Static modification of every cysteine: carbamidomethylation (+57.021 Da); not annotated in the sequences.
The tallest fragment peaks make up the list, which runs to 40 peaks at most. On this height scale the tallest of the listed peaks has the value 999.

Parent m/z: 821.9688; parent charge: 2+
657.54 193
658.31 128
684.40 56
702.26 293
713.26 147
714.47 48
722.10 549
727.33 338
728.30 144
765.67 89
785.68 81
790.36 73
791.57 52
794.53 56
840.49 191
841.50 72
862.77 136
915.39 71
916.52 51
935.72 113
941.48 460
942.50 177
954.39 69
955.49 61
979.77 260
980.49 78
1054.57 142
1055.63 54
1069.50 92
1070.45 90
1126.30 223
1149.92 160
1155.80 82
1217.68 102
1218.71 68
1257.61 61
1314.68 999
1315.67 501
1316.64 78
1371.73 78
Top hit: LSKPYITINNLNPR (99%)
PTMs: none
Share of listed intensity explained: 66%
Backbone bonds with an ion: 10 of 13
Protein's organism: Homo sapiens
Stretches of unproven order: N9-L11, P13-R14
Ions assigned:
657.54 193 none
658.31 128 none
684.40 56 b6-H2O
702.26 293 b6
713.26 147 none
714.47 48 none
722.10 549 y12^2+
727.33 338 y6
728.30 144 y6 isotope
765.67 89 y13^2+
785.68 81 none
790.36 73 none
791.57 52 none
794.53 56 none
840.49 191 y7
841.50 72 y7 isotope
862.77 136 none
915.39 71 none
916.52 51 b8
935.72 113 none
941.48 460 y8
942.50 177 y8 isotope
954.39 69 none
955.49 61 none
979.77 260 none
980.49 78 none
1054.57 142 y9
1055.63 54 y9 isotope
1069.50 92 none
1070.45 90 none
1126.30 223 none
1149.92 160 none
1155.80 82 none
1217.68 102 y10
1218.71 68 y10 isotope
1257.61 61 b11
1314.68 999 y11
1315.67 501 y11 isotope
1316.64 78 none
1371.73 78 b12

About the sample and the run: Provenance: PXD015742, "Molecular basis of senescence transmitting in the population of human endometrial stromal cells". The sample originates from Homo sapiens. The sample: strain: endometrial stromal cells from menstrual blood; material: conditioned medium (secretome); treatment: sublethal H2O2 oxidative stress (senescent); time: 7 days after oxidative stress; medium: serum-free DMEM/F12, 16 h conditioning. Enzymatic digestion was performed using trypsin. For these measurements the instrument was LTQ Orbitrap Velos. Expect fragment mass errors of up to 0.5 m/z.